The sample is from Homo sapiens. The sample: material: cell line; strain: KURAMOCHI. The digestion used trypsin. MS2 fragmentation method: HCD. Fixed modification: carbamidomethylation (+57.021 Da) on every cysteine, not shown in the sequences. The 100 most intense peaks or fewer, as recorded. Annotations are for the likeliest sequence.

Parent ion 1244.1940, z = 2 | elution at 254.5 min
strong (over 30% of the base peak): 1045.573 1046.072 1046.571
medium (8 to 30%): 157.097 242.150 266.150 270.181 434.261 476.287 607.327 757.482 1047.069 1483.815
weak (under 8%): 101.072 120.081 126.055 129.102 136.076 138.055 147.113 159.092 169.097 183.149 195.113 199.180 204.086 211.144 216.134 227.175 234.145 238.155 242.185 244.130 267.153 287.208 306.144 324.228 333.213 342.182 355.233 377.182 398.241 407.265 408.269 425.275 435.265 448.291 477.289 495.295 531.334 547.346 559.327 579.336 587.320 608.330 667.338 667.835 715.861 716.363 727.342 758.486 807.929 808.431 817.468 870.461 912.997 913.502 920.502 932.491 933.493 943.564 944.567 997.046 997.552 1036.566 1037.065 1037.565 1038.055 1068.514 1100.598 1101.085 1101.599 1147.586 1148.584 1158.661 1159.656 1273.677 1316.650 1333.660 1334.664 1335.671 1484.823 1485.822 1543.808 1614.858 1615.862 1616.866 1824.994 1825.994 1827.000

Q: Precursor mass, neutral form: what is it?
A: In daltons, 2486.373, from (m/z − 1.00728) × 2.

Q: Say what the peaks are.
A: imm. Q = 101.072 | a1+ = 129.102 | y1+ = 147.113 | b1+ = 157.097 | imm. W = 159.092 | int. PA = 169.097 | int. PI-CO = 183.149 | int. PP = 195.113 | int. LL-CO = 199.180 | int. PI = 211.144 | y2-H2O+ = 216.134 | int. LL = 227.175 | y2+ = 234.145 | int. LQ = 242.150 | a2+ = 242.185 | int. PPA = 266.150 | int. PPA 13C = 267.153 | b2+ = 270.181 | int. PLL = 324.228 | y3+ = 333.213 | int. PIM = 342.182 | b3+ = 398.241 | int. PLLT = 425.275 | y4+ = 434.261 | y4+ 13C = 435.265 | int. PPAPI = 476.287 | int. PPAPI 13C = 477.289 | b4+ = 495.295 | y5+ = 547.346 | int. PPAPIM = 607.327 | int. PPAPIM 13C = 608.330 | int. PLDTNW = 727.342 | y7+ = 757.482 | y7+ 13C = 758.486 | y14++ = 807.929 | y14++ 13C = 808.431 | y16++ = 912.997 | y16++ 13C = 913.502 | y8+ = 943.564 | y8+ 13C = 944.567 | y18++ = 997.046 | y18++ 13C = 997.552 | y19-H2O++ = 1036.566 | y19-H2O++ 13C = 1037.065 | y19-H2O++ 13C2 = 1037.565 | y19++ = 1045.573 | y19++ 13C = 1046.072 | y19++ 13C2 = 1046.571 | y19++ 13C3 = 1047.069 | y20-H2O++ = 1100.598 | y20-NH3++ = 1101.085 | y10+ = 1158.661 | y10+ 13C = 1159.656 | y11+ = 1273.677 | y13+ = 1483.815 | y13+ 13C = 1484.823 | y13+ 13C2 = 1485.822 | y14+ = 1614.858 | y14+ 13C = 1615.862 | y14+ 13C2 = 1616.866 | y16+ = 1824.994 | y16+ 13C = 1825.994 | y16+ 13C2 = 1827.000

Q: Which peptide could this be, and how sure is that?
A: [Carbamyl]-LLQPPAPIMPLDTNWPLLTVSK, probability 99%

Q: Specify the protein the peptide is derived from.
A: Coatomer subunit alpha (COPA, P53621), residues 794 to 815.

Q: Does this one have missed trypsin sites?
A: Zero.

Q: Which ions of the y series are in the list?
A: y1, y2, y3, y4, y5, y7, y8, y10, y11, y13, y14, y16, y18 and y19.

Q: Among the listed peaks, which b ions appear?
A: b1, b2, b3 and b4.